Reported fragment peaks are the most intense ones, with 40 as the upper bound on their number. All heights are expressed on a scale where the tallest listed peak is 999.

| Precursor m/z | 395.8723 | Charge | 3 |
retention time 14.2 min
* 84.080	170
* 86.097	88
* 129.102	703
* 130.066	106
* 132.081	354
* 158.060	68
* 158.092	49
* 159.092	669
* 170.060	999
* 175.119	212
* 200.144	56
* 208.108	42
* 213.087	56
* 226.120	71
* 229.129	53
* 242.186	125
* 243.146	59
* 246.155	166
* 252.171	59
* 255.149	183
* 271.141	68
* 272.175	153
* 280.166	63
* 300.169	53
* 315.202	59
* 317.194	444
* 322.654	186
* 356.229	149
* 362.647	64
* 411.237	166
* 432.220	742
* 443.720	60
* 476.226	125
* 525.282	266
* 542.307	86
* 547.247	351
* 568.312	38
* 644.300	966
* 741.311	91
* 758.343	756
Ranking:
1. WLKNPN(deam)DAAR - 0.99
Modified residues: deamidation on N6 | Elemental formula: C52H80N16O16 | Error: +1.1 ppm | Bonds covered: 8 of 9 | Species: Sordaria macrospora | Observed mass: 1184.595 Da
Marked peaks:
imm K-NH3: 84.080
imm L/I: 86.097
y_1-NH3: 158.092
imm W: 159.092
y_1: 175.119
PN(deam) internal: 213.087
y_2-NH3: 229.129
LK internal: 242.186
KN internal: 243.146
y_2: 246.155
a_2: 272.175
b_2: 300.169
y_3: 317.194
y_6++: 322.654
LKN internal: 356.229
b_3-NH3: 411.237
y_4: 432.220
y_8++: 443.720
b_4-NH3: 525.282
b_4: 542.307
y_5: 547.247
y_6: 644.300
y_7-NH3: 741.311
y_7: 758.343

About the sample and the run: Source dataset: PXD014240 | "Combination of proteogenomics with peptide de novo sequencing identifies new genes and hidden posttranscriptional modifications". The biological source of the sample is Sordaria macrospora. Sample details: strain: R19027 (wild type); genotype: wild type; genome: PRJNA391581; material: mycelium; time: 7 days; medium: BMM liquid medium; method: trypsin digestion, pH 8. Cleaved with trypsin.